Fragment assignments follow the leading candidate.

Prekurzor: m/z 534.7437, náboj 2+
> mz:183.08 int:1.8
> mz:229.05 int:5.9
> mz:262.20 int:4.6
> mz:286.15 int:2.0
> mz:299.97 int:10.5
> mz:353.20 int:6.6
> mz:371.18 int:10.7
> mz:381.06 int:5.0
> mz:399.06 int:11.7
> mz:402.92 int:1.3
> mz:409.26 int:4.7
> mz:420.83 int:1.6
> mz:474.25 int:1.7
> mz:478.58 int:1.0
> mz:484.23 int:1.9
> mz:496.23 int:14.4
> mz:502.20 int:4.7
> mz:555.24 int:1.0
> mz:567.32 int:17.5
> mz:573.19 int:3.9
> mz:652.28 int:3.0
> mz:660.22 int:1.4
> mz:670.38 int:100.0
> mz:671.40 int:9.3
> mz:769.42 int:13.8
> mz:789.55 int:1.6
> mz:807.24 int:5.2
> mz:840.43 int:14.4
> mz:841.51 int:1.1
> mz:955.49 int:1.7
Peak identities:
y2 +SR 262.20
y3 +M[+15.9949] 409.26
y4 +S 496.23
y5 +A 567.32
y6 +C 670.38
y7 +V 769.42
y8 +A 840.43
b2 +LD 229.05
b3 +A 299.97
b4 +V 399.06
b5 +C 502.20
b6 +A 573.19
b8 +SM[+15.9949] 807.24
y6-H2O 652.28
b4-H2O 381.06
a4 371.18
y6 M+1 671.40
y8 M+1 841.51
Candidate: LDAVCASM[+15.9949]SR
Match confidence: 99%
Lower-ranked matches: none
Mods: oxidation on M8; Formula: C41H73N13O16S2; Calculated mass: 1067.4740 Da; From protein: Ribosome-associated protein quality control protein P2 (rqcP2, P71020); Protein positions: 183-192; Neutral mass: 1067.473 Da; Residues the ladder does not order: L1-D2, S9-R10

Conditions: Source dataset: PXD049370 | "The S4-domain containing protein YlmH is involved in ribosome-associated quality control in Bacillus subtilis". The specimen is from Bacillus subtilis subsp. subtilis str. 168. Recorded for this sample: strain: 168; material: cells; medium: LB; extract: anti-FLAG affinity pull-down, in-gel tryptic digest. The peptides come from proteins digested with trypsin. The instrument was Q Exactive Plus. Fragment masses are of low resolution, good to about 0.5 m/z.